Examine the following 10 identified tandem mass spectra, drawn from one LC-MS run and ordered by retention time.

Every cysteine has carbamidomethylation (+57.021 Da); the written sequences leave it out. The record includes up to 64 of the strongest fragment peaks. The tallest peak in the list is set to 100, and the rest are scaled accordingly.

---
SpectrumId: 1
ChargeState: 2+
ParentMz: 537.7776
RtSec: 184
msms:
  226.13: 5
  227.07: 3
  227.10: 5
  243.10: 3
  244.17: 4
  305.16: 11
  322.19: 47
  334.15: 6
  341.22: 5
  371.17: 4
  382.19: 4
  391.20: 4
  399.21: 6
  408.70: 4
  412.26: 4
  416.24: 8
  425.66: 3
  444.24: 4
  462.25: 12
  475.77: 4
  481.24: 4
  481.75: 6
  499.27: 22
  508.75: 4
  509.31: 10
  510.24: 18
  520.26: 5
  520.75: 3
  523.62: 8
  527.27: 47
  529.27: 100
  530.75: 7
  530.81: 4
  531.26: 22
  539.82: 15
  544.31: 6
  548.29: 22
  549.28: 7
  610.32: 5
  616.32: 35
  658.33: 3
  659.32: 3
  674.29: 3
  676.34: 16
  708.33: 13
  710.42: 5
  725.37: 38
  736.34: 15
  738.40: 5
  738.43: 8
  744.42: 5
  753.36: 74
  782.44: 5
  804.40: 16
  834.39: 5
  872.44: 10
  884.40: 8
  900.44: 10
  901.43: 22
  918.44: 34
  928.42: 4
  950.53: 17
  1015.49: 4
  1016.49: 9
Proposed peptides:
1. RNQQPEFR | very strong, 99%
Precursor error: +3.7 ppm
Measured neutral mass: 1073.541 Da
Peak annotations: 227.10: PE internal | 305.16: y2-NH3 | 322.19: y2 | 371.17: NQQ internal | 382.19: b3-NH3 | 399.21: b3 | 499.27: a4 | 510.24: b4-NH3 | 527.27: b4 | 529.27: parent-NH3 2+ | 531.26: y4-NH3 | 548.29: y4 | 658.33: y5-H2O | 659.32: y5-NH3 | 676.34: y5 | 725.37: a6 | 736.34: b6-NH3 | 753.36: b6 | 804.40: y6 | 872.44: a7 | 900.44: b7 | 901.43: y7-NH3 | 918.44: y7

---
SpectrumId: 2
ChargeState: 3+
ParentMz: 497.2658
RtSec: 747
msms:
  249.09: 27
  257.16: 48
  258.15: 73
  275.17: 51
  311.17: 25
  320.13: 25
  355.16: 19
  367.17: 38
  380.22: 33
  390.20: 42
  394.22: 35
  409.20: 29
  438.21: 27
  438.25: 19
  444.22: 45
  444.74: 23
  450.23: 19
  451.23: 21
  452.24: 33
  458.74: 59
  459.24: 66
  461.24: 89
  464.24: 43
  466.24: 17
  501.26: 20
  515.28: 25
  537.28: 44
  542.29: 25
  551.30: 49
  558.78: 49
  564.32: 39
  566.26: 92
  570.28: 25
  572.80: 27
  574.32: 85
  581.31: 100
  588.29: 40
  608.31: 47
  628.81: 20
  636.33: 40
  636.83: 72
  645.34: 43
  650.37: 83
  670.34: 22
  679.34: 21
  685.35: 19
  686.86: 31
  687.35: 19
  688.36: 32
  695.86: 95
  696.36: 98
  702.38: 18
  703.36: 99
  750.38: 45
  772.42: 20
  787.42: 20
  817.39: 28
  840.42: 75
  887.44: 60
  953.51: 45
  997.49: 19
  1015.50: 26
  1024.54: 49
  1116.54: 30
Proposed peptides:
1. VTQHAIHELADQK | very strong, 99%
Precursor error: +4.7 ppm
Measured neutral mass: 1488.776 Da
Peak annotations: 257.16: y2-H2O | 258.15: y2-NH3 | 275.17: y2 | 311.17: b3-H2O | 367.17: TQH internal | 390.20: y3 | 394.22: b7 2+ | 438.21: TQHA internal | 438.25: a4 | 451.23: AIHE internal | 458.74: b8 2+ | 459.24: b8 2+ 13C | 461.24: y4 | 464.24: y12 3+ | 466.24: b4 | 515.28: b9 2+ | 537.28: b5 | 542.29: b10-NH3 2+ | 572.80: y10-NH3 2+ | 574.32: y5 | 581.31: y10 2+ | 608.31: b11 2+ | 636.33: y11-H2O 2+ | 636.83: y11-NH3 2+ | 645.34: y11 2+ | 650.37: b6 | 685.35: y6-H2O | 686.86: y12-H2O 2+ | 687.35: y12-NH3 2+ | 695.86: y12 2+ | 696.36: y12 2+ 13C | 703.36: y6 | 787.42: b7 | 840.42: y7 | 953.51: y8 | 1024.54: y9

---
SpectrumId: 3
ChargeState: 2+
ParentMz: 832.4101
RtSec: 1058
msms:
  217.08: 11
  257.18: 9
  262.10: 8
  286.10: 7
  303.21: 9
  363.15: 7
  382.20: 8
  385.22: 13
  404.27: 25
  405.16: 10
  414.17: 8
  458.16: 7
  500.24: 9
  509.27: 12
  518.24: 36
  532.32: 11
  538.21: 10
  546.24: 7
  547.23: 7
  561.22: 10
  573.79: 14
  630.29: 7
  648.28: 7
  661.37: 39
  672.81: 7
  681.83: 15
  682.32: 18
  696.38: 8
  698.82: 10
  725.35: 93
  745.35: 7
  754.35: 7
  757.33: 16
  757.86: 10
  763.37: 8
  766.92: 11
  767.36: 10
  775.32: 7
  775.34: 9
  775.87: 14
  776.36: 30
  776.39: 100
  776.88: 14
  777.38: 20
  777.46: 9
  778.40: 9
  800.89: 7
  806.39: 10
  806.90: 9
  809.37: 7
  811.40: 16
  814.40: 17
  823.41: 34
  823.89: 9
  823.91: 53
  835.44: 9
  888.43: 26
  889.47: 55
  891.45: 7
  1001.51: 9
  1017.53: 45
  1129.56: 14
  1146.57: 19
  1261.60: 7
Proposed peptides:
1. LTSTDEQIDEQTKR | very strong, 99%
Precursor error: -0.2 ppm
Measured neutral mass: 1662.806 Da
Peak annotations: 303.21: y2 | 404.27: y3 | 500.24: b5-H2O | 509.27: y8 2+ | 518.24: b5 | 532.32: y4 | 573.79: y9 2+ | 661.37: y5 | 672.81: y11-H2O 2+ | 681.83: y11 2+ | 725.35: y12 2+ | 745.35: b13 2+ | 757.33: b7-H2O | 767.36: y13-NH3 2+ | 775.34: b7 | 775.87: y13 2+ | 776.39: y6 | 823.41: parent-H2O 2+ | 823.89: parent-NH3 2+ | 823.91: parent-H2O 2+ 13C | 888.43: b8 | 889.47: y7 | 1017.53: y8 | 1129.56: y9-NH3 | 1146.57: y9 | 1261.60: y10

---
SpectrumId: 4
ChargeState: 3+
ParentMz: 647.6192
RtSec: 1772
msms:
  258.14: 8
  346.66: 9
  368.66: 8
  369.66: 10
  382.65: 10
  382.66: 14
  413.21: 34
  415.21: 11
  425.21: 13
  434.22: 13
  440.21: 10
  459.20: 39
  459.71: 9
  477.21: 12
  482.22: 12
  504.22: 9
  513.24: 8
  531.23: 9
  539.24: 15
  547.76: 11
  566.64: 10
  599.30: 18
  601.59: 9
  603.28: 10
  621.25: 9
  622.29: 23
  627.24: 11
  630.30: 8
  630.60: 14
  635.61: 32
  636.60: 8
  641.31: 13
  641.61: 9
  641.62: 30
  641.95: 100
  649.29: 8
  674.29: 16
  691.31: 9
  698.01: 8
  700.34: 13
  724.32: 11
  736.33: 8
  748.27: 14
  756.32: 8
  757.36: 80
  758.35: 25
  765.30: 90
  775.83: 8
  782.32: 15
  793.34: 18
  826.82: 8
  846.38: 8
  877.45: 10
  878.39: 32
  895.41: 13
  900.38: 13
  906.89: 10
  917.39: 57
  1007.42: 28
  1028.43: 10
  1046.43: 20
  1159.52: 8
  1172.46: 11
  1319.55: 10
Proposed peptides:
1. QDLHQCLECGTWHEK | very strong, 99%
Precursor error: +2.7 ppm
Measured neutral mass: 1939.836 Da
Peak annotations: 258.14: y2-H2O | 382.66: b6-H2O 2+ | 413.21: y3 | 459.20: y7 2+ | 477.21: b4-NH3 | 504.22: b8-NH3 2+ | 539.24: LHQC internal | 599.30: y4 | 621.25: b10 2+ | 622.29: b5 | 641.62: parent-H2O 3+ | 641.95: parent-NH3 3+ | 700.34: y5 | 757.36: y6 | 765.30: b6-NH3 | 782.32: b6 | 878.39: b7-NH3 | 895.41: b7 | 906.89: y14 2+ | 917.39: y7 | 1007.42: b8-NH3 | 1028.43: y8-H2O | 1046.43: y8 | 1159.52: y9 | 1319.55: y10

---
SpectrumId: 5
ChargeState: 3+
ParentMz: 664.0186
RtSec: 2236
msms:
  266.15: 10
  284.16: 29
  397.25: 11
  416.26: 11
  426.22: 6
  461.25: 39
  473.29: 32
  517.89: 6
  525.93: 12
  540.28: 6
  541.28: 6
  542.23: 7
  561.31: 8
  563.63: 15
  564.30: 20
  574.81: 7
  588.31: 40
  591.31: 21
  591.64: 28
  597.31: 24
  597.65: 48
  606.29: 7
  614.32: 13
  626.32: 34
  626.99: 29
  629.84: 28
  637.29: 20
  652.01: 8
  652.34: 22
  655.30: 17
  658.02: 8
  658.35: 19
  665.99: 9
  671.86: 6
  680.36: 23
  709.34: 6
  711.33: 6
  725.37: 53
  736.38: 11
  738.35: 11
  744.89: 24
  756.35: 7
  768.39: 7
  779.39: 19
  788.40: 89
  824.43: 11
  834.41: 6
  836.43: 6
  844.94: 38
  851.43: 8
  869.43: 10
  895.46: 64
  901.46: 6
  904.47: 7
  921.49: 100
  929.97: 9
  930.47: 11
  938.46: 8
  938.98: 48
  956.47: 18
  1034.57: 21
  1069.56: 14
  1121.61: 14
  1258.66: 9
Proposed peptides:
1. LSTLSETHSLPVHEGQVR | very strong, 99%
Precursor error: +3.0 ppm
Measured neutral mass: 1989.034 Da
Peak annotations: 284.16: b3-H2O | 397.25: b4-H2O | 426.22: b8-H2O 2+ | 461.25: y8 2+ | 561.31: y10 2+ | 563.63: y15 3+ | 574.81: b11-H2O 2+ | 588.31: y5 | 597.31: y16 3+ | 597.65: y16 3+ 13C | 626.32: y17 3+ | 629.84: y11 2+ | 658.02: parent-H2O 3+ | 658.35: parent-NH3 3+ | 680.36: y12 2+ | 725.37: y6 | 744.89: y13 2+ | 779.39: y14-H2O 2+ | 788.40: y14 2+ | 824.43: y7 | 836.43: y15-NH3 2+ | 844.94: y15 2+ | 851.43: b8-H2O | 869.43: b8 | 895.46: y16 2+ | 904.47: y8-NH3 | 921.49: y8 | 929.97: y17-H2O 2+ | 930.47: y17-NH3 2+ | 938.46: b9-H2O | 938.98: y17 2+ | 956.47: b9 | 1034.57: y9 | 1069.56: b10 | 1121.61: y10 | 1258.66: y11

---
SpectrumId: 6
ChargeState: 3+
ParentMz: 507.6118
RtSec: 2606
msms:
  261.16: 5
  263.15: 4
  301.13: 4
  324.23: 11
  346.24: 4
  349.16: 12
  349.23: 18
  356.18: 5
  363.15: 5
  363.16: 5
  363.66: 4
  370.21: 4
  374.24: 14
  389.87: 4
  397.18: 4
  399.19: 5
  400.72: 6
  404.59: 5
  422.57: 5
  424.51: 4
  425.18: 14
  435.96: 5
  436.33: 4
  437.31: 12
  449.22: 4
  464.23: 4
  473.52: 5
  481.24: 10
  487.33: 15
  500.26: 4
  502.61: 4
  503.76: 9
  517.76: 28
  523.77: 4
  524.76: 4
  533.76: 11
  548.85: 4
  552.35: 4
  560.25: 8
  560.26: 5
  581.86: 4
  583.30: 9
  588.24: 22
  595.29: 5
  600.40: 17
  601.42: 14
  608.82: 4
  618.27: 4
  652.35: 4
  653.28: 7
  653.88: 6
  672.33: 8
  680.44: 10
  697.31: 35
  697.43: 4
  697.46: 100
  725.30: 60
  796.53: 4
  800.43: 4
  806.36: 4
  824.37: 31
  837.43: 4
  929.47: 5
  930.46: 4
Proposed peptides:
1. DTAHYHVPLLLNK | very strong, 99%
Precursor error: -0.7 ppm
Measured neutral mass: 1519.814 Da
Peak annotations: 261.16: y2 | 301.13: HY internal | 324.23: PLL internal | 349.23: y6 2+ | 363.15: b6 2+ | 374.24: y3 | 397.18: a4 | 425.18: b4 | 437.31: PLLL internal | 487.33: y4 | 517.76: b9 2+ | 560.25: a5 | 588.24: b5 | 600.40: y5 | 680.44: y6-NH3 | 697.31: a6 | 697.46: y6 | 725.30: b6 | 796.53: y7 | 806.36: b7-H2O | 824.37: b7

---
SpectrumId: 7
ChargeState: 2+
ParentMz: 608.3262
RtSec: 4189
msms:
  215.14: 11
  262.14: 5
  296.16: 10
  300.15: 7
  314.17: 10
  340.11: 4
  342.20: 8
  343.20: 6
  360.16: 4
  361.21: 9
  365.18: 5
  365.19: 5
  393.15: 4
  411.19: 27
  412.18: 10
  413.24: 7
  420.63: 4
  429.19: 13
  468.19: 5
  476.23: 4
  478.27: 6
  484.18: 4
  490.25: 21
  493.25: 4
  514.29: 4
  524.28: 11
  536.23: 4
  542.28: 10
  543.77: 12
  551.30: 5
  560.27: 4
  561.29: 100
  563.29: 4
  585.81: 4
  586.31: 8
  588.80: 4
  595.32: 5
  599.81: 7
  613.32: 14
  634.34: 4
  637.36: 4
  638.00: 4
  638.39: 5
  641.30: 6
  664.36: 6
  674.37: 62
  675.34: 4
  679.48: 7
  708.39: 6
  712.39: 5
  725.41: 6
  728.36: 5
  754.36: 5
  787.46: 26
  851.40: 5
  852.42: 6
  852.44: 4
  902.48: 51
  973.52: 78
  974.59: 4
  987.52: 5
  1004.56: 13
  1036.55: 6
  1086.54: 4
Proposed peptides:
1. EIADLIAEVDK | very strong, 99%
Precursor error: -1.3 ppm
Measured neutral mass: 1214.638 Da
Peak annotations: 215.14: a2 | 262.14: y2 | 296.16: b3-H2O | 314.17: b3 | 342.20: DLI internal | 343.20: y3-H2O | 361.21: y3 | 411.19: b4-H2O | 429.19: b4 | 490.25: y4 | 514.29: a5 | 524.28: b5-H2O | 542.28: b5 | 561.29: y5 | 599.81: parent-NH3 2+ | 637.36: b6-H2O | 674.37: y6 | 708.39: b7-H2O | 787.46: y7 | 902.48: y8 | 973.52: y9

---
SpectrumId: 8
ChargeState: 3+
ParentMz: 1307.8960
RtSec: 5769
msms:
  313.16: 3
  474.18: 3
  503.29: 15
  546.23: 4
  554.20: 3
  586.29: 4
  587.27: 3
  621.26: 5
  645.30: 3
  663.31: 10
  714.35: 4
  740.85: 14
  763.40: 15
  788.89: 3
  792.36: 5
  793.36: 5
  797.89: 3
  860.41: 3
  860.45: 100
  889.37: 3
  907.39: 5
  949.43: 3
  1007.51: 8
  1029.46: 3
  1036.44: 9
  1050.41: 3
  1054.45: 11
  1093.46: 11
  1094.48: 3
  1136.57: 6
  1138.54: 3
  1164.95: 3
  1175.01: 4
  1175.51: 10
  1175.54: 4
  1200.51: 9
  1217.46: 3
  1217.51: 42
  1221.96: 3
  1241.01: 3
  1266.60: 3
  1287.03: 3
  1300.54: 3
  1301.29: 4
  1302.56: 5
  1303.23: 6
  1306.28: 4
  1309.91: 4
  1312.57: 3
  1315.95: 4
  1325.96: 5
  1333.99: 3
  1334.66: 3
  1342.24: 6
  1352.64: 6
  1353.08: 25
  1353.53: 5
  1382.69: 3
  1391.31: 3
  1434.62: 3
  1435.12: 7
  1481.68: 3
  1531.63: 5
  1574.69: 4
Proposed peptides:
1. FEWTVEDFYPQMYECGDMIQSEEFPPYDLQK | strong, 90%
Precursor error: +2.3 ppm
Measured neutral mass: 3920.666 Da
Peak annotations: 474.18: QSEE internal | 503.29: y4 | 546.23: b4-H2O | 645.30: b5-H2O | 663.31: b5 | 714.35: PPYDLQ internal | 740.85: y12 2+ | 763.40: y6 | 788.89: y13-NH3 2+ | 792.36: b6 | 860.45: y7 | 889.37: b7-H2O | 907.39: b7 | 1007.51: y8 | 1036.44: b8-H2O | 1054.45: b8 | 1093.46: y18 2+ | 1136.57: y9 | 1175.01: y19 2+ | 1175.51: y19 2+ 13C | 1217.51: b9 | 1352.64: y11 | 1353.08: y22 2+ | 1434.62: y23 2+ | 1435.12: y23 2+ 13C

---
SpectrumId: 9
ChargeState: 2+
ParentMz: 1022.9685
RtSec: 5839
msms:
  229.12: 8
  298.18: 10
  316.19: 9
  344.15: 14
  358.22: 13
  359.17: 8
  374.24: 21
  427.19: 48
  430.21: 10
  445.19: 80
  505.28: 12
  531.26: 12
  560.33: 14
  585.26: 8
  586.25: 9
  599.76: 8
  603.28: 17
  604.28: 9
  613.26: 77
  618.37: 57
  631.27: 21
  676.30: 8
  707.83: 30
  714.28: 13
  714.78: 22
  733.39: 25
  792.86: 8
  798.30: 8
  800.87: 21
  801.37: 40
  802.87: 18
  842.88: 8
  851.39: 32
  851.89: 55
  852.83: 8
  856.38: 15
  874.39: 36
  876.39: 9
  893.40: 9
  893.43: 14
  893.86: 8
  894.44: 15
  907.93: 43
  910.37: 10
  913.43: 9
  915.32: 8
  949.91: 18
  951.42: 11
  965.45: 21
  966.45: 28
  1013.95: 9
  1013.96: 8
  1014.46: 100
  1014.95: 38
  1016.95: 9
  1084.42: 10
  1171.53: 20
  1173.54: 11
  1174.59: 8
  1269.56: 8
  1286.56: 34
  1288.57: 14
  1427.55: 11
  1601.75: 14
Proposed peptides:
1. DDLTWKDFMCDLMNLK | very strong, 99%
Precursor error: +5.9 ppm
Measured neutral mass: 2043.922 Da
Peak annotations: 229.12: DL internal | 344.15: b3 | 359.17: LMN internal | 374.24: y3 | 427.19: b4-H2O | 430.21: WKD internal | 445.19: b4 | 505.28: y4 | 531.26: TWKD internal | 603.28: a5 | 613.26: b5-H2O | 618.37: y5 | 631.27: b5 | 707.83: y11 2+ | 714.28: b11 2+ | 714.78: b11 2+ 13C | 733.39: y6 | 800.87: y12 2+ | 801.37: y12 2+ 13C | 842.88: y13-NH3 2+ | 851.39: y13 2+ | 851.89: y13 2+ 13C | 856.38: b7-H2O | 874.39: b7 | 876.39: y7-NH3 | 893.43: y7 | 894.44: y7 13C | 907.93: y14 2+ | 949.91: b15 2+ | 965.45: y15 2+ | 1013.96: parent-H2O 2+ | 1014.46: parent-NH3 2+ | 1171.53: y9 | 1286.56: y10 | 1427.55: b11

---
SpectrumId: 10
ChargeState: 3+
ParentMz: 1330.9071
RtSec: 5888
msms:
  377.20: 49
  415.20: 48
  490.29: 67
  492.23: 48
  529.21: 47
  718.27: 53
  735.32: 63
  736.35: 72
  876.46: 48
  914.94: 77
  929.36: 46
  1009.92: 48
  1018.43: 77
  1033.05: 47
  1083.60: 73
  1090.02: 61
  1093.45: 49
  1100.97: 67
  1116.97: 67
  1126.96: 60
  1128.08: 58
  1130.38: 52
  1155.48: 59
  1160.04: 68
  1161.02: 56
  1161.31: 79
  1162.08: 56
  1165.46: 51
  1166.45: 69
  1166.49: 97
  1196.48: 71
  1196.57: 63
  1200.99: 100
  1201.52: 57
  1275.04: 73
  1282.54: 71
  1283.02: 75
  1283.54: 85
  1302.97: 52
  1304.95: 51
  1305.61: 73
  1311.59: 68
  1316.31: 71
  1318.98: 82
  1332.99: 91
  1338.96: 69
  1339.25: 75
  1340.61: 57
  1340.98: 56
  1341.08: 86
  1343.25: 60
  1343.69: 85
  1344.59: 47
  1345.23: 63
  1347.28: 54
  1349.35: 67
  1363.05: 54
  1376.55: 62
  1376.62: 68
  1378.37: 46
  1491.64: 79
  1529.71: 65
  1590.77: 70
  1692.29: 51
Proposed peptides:
1. NEGIDMTHNPEFTICEFYMAYADYNDLMDLTEK | strong, 90%
Precursor error: +5.4 ppm
Measured neutral mass: 3989.699 Da
Peak annotations: 377.20: y3 | 490.29: y4 | 735.32: b13-NH3 2+ | 736.35: y6 | 1009.92: b17-NH3 2+ | 1018.43: b17 2+ | 1165.46: b19 2+ | 1196.48: y19 2+ | 1200.99: b20 2+ | 1282.54: b21 2+

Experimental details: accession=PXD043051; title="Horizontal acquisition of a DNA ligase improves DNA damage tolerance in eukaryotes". The origin of the sample is Adineta vaga. Sample conditions: material: whole animal soluble protein extract. Digestion of the proteins employed trypsin. Acquired on timsTOF Pro.